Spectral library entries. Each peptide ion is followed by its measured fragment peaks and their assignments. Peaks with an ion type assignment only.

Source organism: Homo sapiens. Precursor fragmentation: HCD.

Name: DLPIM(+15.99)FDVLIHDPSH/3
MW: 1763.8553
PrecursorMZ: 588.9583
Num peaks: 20
156.077 45 y1
201.123 100 a2
229.118 22 b2
296.627 21 y5++
340.160 50 y3
358.179 19 int(PIM(+15.99))
455.185 17 y4
512.922 30 y13+++
592.246 35 y5
620.275 16 int(PIM(+15.99)FD)
631.807 15 y11-CH4SO++
663.810 16 y11++
705.326 22 y6
719.339 16 int(PIM(+15.99)FDV)
736.879 8 y13-CH4SO++
768.878 11 y13++
818.410 17 y7
917.488 8 y8
1032.515 9 y9
1179.582 11 y10
Reliability: firm, 99%

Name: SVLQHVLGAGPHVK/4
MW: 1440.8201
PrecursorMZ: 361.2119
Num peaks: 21
101.071 10 immonium Q
110.071 27 immonium H
129.102 11 y1-H2O
130.086 10 y1-NH3
147.112 11 y1
159.112 100 a2
187.107 11 b2
240.649 3 y4++
246.180 5 y2
269.160 5 y5++
292.140 5 int(GPH)
379.208 19 int(LQH)
383.240 5 y3
391.205 4 int(GPHV)
478.277 6 int(VLQH)
480.293 7 y4
537.314 10 y5
608.350 6 y6
665.372 22 y7
778.454 12 y8
877.519 4 y9
Reliability: firm, 99%

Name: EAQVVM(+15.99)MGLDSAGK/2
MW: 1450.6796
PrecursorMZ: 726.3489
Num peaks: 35
129.066 12 int(AG)
129.103 12 y1-H2O
147.113 7 y1
173.093 8 a2
183.078 16 b2-H2O
200.104 18 int(AQ)
200.140 9 int(QV-CO)
204.135 18 y2
228.136 4 int(QV)
247.111 4 int(VM(+15.99))
275.172 8 y3
311.137 100 b3-H2O
329.147 66 b3
346.180 8 int(VVM(+15.99))
362.205 27 y4
400.222 4 a4
410.206 41 b4-H2O
428.217 26 b4
477.232 23 y5
509.274 17 b5-H2O
527.286 5 b5
590.314 10 y6
617.305 16 y12-H2O++
617.806 16 y12-H2O++ iso1
647.339 52 y7
656.307 4 b6-H2O
717.843 12 p-NH3++
778.381 52 y8
861.413 31 y9-CH4SO
925.416 68 y9
958.438 7 b9-NH3
959.441 7 b9-NH3 iso1
960.484 44 y10-CH4SO
1024.485 78 y10
1123.552 29 y11
Reliability: firm, 99%